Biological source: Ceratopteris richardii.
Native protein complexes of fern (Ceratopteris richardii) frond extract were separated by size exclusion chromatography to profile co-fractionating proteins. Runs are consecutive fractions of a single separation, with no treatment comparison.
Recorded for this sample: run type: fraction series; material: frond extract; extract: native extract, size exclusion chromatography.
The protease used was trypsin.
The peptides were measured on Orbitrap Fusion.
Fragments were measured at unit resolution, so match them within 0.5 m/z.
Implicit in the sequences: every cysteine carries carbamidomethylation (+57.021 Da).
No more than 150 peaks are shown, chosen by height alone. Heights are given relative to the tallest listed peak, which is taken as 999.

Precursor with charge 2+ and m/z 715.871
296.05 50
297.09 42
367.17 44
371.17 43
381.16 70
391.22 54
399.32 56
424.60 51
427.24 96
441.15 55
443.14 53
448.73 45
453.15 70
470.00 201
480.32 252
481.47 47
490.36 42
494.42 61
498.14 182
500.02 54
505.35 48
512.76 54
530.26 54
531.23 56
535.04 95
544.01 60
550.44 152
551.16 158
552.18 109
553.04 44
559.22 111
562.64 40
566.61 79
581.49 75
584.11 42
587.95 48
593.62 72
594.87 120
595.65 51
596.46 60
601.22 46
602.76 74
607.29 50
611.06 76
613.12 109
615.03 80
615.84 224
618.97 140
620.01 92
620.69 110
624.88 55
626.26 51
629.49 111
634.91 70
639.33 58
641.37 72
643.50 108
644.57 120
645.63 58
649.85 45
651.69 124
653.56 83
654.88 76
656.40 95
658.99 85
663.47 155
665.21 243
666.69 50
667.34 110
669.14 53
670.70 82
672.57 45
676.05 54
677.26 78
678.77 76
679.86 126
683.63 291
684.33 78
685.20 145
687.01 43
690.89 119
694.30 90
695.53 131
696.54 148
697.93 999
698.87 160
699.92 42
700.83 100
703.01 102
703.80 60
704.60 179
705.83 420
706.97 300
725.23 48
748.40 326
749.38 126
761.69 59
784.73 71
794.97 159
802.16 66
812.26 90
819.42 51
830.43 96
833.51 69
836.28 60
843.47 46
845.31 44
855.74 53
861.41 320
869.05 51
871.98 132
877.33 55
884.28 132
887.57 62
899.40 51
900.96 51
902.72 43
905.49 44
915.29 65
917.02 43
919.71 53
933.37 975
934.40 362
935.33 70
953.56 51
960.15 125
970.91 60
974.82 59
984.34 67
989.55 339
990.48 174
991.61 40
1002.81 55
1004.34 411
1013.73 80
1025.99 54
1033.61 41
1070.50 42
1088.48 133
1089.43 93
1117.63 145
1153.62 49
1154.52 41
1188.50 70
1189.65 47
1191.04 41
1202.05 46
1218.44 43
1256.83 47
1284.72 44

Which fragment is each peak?
y4 at 490.36, y6 +EE at 748.40, y7 +I at 861.41, y8 +Q at 989.55, y9 +Q at 1117.63, y10^2+ +A at 594.87, b9 at 1070.50, y7-H2O at 843.47, b10-H2O at 1153.62, y6 iso1 at 749.38, y8 iso1 at 990.48

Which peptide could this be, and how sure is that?
ELAQQIEEETLK
Chance of being right: 99%

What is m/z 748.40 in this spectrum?
Ion: y6. m/z: 748.40. Corresponds to the last 6 residues (EEETLK), charge 1+.

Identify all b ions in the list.
b9.

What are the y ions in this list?
y4, y6, y7, y8, y9 and y10.

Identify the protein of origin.
DEAD-box ATP-dependent RNA helicase 21 (KP509_22G074000, A0A8T2S8C6), residues 385 to 396.